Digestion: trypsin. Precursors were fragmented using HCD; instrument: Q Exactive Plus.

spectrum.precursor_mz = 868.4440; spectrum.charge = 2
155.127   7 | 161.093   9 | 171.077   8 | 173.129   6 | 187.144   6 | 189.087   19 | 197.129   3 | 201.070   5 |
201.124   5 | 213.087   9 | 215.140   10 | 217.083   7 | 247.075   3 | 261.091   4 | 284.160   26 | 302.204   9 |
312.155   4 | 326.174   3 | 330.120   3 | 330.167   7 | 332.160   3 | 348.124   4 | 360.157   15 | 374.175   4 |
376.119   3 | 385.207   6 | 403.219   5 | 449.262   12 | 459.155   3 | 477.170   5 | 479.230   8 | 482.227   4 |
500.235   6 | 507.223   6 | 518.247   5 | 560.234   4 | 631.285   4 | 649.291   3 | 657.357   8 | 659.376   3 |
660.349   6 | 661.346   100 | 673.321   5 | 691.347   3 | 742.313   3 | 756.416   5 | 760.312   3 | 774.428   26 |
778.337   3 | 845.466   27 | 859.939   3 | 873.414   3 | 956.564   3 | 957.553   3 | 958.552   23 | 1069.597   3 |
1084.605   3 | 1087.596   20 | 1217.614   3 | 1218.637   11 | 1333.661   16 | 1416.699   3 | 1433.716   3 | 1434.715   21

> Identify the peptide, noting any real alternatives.
TSITDMELALPDFFK[+8.0142]
P(correct): 99%
Other contenders: -

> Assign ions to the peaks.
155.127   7 y1 | 161.093   9 a2 | 171.077   8 b2-H2O | 173.129   6 int(SI-CO) | 187.144   6 int(IT-CO) | 189.087   19 b2 | 197.129   3 int(IT-H2O) | 201.070   5 unknown |
201.124   5 int(SI) | 213.087   9 int(PD) | 215.140   10 int(IT) | 217.083   7 int(TD) | 247.075   3 int(DM) | 261.091   4 int(ME) | 284.160   26 b3-H2O | 302.204   9 unknown |
312.155   4 int(ITD-H2O) | 326.174   3 int(LPD) | 330.120   3 unknown | 330.167   7 int(ITD) | 332.160   3 unknown | 348.124   4 int(TDM) | 360.157   15 int(PDF) | 374.175   4 int(MEL) |
376.119   3 int(DME) | 385.207   6 b4-H2O | 403.219   5 b4 | 449.262   12 y3 | 459.155   3 unknown | 477.170   5 int(TDME) | 479.230   8 unknown | 482.227   4 unknown |
500.235   6 b5-H2O | 507.223   6 int(PDFF) | 518.247   5 b5 | 560.234   4 unknown | 631.285   4 unknown | 649.291   3 b6 | 657.357   8 unknown | 659.376   3 unknown |
660.349   6 unknown | 661.346   100 y5 | 673.321   5 unknown | 691.347   3 unknown | 742.313   3 unknown | 756.416   5 y6-H2O | 760.312   3 b7-H2O | 774.428   26 y6 |
778.337   3 b7 | 845.466   27 y7 | 859.939   3 unknown | 873.414   3 b8-H2O | 956.564   3 unknown | 957.553   3 unknown | 958.552   23 y8 | 1069.597   3 unknown |
1084.605   3 unknown | 1087.596   20 y9 | 1217.614   3 unknown | 1218.637   11 y10 | 1333.661   16 y11 | 1416.699   3 unknown | 1433.716   3 unknown | 1434.715   21 y12

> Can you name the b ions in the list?
b2, b4, b5, b6 and b7.

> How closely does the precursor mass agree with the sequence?
Error in ppm: +6.0 (calculated m/z 868.4388).

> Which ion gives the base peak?
The peak at m/z 661.346 comes from y5, that is, the last 5 residues (PDFFK), charge 1+.

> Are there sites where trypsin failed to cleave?
It has none.